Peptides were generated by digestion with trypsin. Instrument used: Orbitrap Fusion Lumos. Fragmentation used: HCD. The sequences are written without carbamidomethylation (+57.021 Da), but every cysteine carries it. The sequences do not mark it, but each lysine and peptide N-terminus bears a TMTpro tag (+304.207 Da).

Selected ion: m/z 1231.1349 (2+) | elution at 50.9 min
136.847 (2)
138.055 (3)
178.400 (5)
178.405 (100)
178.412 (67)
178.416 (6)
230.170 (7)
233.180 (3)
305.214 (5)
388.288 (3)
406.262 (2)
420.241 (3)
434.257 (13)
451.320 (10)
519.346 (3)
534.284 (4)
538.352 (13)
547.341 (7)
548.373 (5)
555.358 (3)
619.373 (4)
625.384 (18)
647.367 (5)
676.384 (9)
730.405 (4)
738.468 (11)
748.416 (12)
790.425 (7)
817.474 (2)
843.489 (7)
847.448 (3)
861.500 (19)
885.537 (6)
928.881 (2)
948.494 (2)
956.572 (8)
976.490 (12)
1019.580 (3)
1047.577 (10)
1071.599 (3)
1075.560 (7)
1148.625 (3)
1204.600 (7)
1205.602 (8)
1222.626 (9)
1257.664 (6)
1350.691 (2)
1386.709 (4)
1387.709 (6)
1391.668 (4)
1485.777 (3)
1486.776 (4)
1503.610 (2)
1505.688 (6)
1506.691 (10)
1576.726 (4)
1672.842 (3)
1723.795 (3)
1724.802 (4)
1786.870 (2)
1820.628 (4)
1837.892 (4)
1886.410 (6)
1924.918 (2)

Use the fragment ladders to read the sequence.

Charge 2+ and m/z 1231.1349 put the neutral mass of the precursor at 2460.255 Da.

y ladder, starting at 19.018 for water plus a proton, read from the C-terminus:
y1 451.320: +432.302 = K(+304.21)
y2 538.352: +87.032 = S
y3 625.384: +87.032 = S
y4 738.468: +113.084 = L/I
y5 885.537: +147.069 = F
y6 956.572: +71.035 = A
y7 1071.599: +115.027 = D
y 1257.664: +186.065 = perhaps W, or A + D, or E + G (order unknown)
y 1386.709: +129.045 = E
y 1485.777: +99.068 = V
From the last y ion up to MH+: 975.49 = a gap (residues unknown)

b series, reading in from the N-terminus, initial value a proton (1.007):
b1 434.257: +433.250 = E with the terminal +304.21
b2 547.341: +113.084 = L/I
b3 676.384: +129.043 = E
b4 790.425: +114.041 = N
b5 847.448: +57.023 = G
b6 976.490: +129.042 = E
b7 1075.560: +99.070 = V
b8 1204.600: +129.040 = E
b 1505.688: +301.088 = perhaps D + W (order unknown)
b 1576.726: +71.038 = A
b 1723.795: +147.069 = F

From these steps alone: ELENGEVE[186.065]DAFLSSK. Leu and Ile weigh the same, so both are written L.

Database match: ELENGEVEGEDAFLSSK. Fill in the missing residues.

186.065: GE, 186.064 by calculation
Whole peptide: calculated 2460.252 Da, measured 2460.255.

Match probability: 0.99
Fragment annotation:
mz,ion
451.320,y1
538.352,y2
625.384,y3
738.468,y4
885.537,y5
956.572,y6
1071.599,y7
1257.664,y9
1386.709,y10
1485.777,y11
434.257,b1
547.341,b2
676.384,b3
790.425,b4
847.448,b5
976.490,b6
1075.560,b7
1204.600,b8
1505.688,b11
1576.726,b12
1723.795,b13
406.262,a1
519.346,a2
948.494,a6
1222.626,precursor-NH3^2+
305.214,cleaved tag
1205.602,b8 iso1
1387.709,y10 iso1
1486.776,y11 iso1
1506.691,b11 iso1
1724.802,b13 iso1